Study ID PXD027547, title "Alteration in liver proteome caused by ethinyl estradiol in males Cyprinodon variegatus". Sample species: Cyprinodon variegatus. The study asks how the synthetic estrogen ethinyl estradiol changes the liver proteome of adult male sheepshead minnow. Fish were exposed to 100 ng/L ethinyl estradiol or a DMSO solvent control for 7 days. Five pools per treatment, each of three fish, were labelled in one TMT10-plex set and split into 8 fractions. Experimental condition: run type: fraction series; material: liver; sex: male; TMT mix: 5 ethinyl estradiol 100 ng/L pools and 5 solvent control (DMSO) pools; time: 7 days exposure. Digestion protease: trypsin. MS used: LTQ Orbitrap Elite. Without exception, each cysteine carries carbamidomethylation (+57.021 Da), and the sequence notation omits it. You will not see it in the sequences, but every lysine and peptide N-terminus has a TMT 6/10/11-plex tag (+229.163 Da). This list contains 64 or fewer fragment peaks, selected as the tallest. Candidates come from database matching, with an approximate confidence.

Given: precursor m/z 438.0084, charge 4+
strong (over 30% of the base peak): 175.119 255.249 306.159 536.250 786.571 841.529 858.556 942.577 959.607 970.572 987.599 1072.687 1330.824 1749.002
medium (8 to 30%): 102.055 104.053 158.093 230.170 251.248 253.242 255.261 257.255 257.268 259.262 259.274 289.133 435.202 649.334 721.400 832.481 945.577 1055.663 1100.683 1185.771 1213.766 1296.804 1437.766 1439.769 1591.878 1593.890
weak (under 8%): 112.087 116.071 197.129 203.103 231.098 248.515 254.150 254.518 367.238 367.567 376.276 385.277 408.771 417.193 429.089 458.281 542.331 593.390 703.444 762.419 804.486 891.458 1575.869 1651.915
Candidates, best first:
#1 KRDEILTEMR - high
PTMs: only the fixed ones | Calculated mass: 1748.0020 Da | Intensity explained: 63% | Protein match: APOBEC1 complementation factor (A0A3Q2CSH6) | Protein positions: 149-158
Interpreted peaks: 959.607: a4, 987.599: b4, 858.556: b3, 841.529: b3-NH3, 970.572: b4-NH3, 306.159: y2, 536.250: y4, 1749.002: p, 175.119: y1, 1072.687: a5, 649.334: y5, 1100.683: b5, 1185.771: a6, 1213.766: b6, 435.202: y3, 1296.804: b7-H2O, 158.093: y1-NH3, 230.170: cleaved tag, 102.055: imm E, 289.133: y2-NH3, 104.053: imm M, 762.419: y6, 231.098: internal TE, 542.331: b5-NH3++, 367.567: b5+++, 891.458: y7, 203.103: internal TE-CO, 248.515: b2+++, 417.193: y3-H2O, 112.087: imm R-NH3